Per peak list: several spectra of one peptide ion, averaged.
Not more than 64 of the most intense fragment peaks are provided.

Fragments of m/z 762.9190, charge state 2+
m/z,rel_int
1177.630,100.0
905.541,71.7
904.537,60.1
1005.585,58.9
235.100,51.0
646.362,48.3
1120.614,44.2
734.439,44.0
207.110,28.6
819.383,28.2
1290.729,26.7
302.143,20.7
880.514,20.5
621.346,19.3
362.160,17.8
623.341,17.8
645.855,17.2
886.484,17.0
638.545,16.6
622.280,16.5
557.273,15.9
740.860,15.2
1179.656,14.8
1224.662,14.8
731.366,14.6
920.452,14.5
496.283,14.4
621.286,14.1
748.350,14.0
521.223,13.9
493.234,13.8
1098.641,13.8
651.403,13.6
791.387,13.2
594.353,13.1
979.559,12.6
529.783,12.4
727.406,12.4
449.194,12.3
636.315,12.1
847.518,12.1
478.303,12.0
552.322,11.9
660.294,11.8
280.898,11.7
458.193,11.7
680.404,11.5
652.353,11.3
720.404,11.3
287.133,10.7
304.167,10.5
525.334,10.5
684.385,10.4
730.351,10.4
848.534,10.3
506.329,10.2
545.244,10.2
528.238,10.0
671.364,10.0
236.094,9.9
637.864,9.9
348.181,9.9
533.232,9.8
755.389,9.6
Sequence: AYIGDTGLLDFVLK (confidence 99%)
Elemental formula: C72H113N15O21
Intensity explained: 46%
Assignments: 207.110 [a2], 235.100 [b2], 348.181 [b3], 449.194 [internal YIGD], 506.329 [y4], 621.286 [b6], 621.346 [y5], 645.855 [y12(2+)], 660.294 [b7-H2O], 727.406 [y13(2+)], 734.439 [y6], 791.387 [b8], 847.518 [y7], 848.534 [y7+i], 886.484 [b9-H2O], 904.537 [y8], 1005.585 [y9], 1120.614 [y10], 1177.630 [y11], 1290.729 [y12]

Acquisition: Species: Zea mays. For these spectra the fragmentation method was CID.